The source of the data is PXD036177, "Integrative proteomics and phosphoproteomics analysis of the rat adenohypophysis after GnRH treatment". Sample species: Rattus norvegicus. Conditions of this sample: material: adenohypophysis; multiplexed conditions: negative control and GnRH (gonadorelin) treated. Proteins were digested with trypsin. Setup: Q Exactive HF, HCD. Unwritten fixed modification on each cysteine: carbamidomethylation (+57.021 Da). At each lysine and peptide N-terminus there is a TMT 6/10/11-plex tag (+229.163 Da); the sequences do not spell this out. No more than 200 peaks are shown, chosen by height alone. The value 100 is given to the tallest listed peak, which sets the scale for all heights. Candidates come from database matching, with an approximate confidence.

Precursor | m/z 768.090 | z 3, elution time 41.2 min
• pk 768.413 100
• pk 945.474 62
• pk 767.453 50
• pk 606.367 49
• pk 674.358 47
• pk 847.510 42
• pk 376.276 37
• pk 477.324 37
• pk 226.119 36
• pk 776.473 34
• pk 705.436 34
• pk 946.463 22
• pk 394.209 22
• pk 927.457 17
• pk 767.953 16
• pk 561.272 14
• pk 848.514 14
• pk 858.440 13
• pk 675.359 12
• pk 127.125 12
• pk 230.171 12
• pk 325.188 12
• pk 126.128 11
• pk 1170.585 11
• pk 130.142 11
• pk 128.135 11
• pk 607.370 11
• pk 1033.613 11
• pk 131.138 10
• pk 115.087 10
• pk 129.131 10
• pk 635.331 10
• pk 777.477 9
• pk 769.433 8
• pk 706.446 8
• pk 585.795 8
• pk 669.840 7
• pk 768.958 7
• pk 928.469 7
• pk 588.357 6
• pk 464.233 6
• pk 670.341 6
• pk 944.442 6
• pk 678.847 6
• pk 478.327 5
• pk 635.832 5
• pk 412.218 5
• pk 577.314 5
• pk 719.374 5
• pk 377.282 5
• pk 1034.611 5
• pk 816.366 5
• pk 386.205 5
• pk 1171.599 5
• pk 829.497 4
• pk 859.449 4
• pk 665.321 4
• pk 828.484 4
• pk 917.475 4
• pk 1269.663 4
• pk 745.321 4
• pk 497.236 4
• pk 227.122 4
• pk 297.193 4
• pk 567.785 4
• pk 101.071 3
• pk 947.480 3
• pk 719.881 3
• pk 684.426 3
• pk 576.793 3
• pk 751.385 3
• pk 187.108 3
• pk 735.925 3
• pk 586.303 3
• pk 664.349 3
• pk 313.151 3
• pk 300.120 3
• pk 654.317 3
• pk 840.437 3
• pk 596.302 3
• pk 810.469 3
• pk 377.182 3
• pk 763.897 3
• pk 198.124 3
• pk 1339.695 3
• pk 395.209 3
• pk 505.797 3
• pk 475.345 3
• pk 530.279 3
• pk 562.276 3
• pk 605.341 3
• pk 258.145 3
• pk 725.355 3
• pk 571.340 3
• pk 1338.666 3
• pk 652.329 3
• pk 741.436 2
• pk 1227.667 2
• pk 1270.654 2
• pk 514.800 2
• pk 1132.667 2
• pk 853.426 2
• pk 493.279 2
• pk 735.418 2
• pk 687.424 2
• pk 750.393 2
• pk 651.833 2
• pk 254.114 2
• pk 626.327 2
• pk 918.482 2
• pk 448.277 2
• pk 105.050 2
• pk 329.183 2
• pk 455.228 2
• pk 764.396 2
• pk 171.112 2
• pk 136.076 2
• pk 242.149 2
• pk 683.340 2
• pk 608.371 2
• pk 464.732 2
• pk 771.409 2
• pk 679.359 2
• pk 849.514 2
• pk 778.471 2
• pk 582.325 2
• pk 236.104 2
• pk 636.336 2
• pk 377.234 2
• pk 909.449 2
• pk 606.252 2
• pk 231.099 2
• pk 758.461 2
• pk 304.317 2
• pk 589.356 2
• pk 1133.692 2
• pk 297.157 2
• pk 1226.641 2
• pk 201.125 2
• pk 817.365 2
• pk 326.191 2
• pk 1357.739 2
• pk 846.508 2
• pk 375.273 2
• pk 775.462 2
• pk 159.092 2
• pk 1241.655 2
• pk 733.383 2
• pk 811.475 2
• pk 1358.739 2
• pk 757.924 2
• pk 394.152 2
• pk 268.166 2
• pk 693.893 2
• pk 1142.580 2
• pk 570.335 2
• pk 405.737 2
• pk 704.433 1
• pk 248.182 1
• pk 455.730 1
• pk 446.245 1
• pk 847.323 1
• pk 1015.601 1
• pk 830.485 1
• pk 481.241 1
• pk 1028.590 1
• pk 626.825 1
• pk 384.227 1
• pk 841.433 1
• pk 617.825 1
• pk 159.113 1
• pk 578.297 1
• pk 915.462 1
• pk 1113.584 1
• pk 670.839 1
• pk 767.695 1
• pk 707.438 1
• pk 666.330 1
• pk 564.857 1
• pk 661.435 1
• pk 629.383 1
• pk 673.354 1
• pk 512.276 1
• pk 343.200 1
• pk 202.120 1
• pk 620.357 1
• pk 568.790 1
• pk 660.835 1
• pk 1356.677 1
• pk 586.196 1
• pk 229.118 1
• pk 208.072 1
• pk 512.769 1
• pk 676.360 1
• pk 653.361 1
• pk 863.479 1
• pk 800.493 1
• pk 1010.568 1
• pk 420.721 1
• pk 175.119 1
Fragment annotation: 376.276 [y1+] | 477.324 [y2+] | 606.367 [y3+] | 705.436 [y4+] | 776.473 [y5+] | 847.510 [y6+] | 1033.613 [y8+] | 446.245 [b2+] | 561.272 [b3+] | 674.358 [b4+] | 771.409 [b5+] | 858.440 [b6+] | 945.474 [b7+] | 1170.585 [b9+] | 1269.663 [b10+] | 1356.677 [b11+] | 588.357 [y3-H2O+] | 687.424 [y4-H2O+] | 758.461 [y5-H2O+] | 829.497 [y6-H2O+] | 830.485 [y6-NH3+] | 1015.601 [y8-H2O+] | 757.924 [y13-NH3++] | 840.437 [b6-H2O+] | 927.457 [b7-H2O+] | 1338.666 [b11-H2O+] | 917.475 [a7+] | 1241.655 [a10+] | 159.113 [internal VS-CO] | 171.112 [internal VA] | 187.108 [internal VS] | 198.124 [internal PQ-CO] | 201.125 [internal DL-CO] | 226.119 [internal PQ] | 229.118 [internal DL] | 231.099 [internal ET] | 242.149 [internal VAA] | 258.145 [internal SVA] | 313.151 [internal SPQ] | 325.188 [internal PQV] | 329.183 [internal SVAA] | 412.218 [internal SPQV] | 497.236 [internal PSSPQ] | 582.325 [internal PQVSVA] | 596.302 [internal PSSPQV] | 101.071 [Imm-Q] | 230.171 [intact tag] | 126.128 [tag reporter] | 127.125 [tag reporter] | 128.135 [tag reporter] | 129.131 [tag reporter] | 130.142 [tag reporter] | 131.138 [tag reporter] | 227.122 [internal PQ isotope] | 326.191 [internal PQV isotope] | 377.282 [y1+ isotope] | 478.327 [y2+ isotope] | 562.276 [b3+ isotope] | 589.356 [y3-H2O+ isotope] | 607.370 [y3+ isotope] | 608.371 [y3+ 2nd isotope] | 675.359 [b4+ isotope] | 676.360 [b4+ 2nd isotope] | 706.446 [y4+ isotope] | 777.477 [y5+ isotope] | 841.433 [b6-H2O+ isotope] | 848.514 [y6+ isotope] | 849.514 [y6+ 2nd isotope] | 859.449 [b6+ isotope] | 918.482 [a7+ isotope] | 1034.611 [y8+ isotope]
Best hit: SEDLPSSPQVSVAAVETK
P(correct): 0.99
Could also be: none found
PTMs: only the fixed ones; Calculated monoisotopic mass: 2301.2470 Da; Share of listed intensity explained: 57%; Organism: Rattus norvegicus; Precursor neutral mass: 2301.248 Da; Residues whose order the peaks leave open: S1-E2, P8-Q9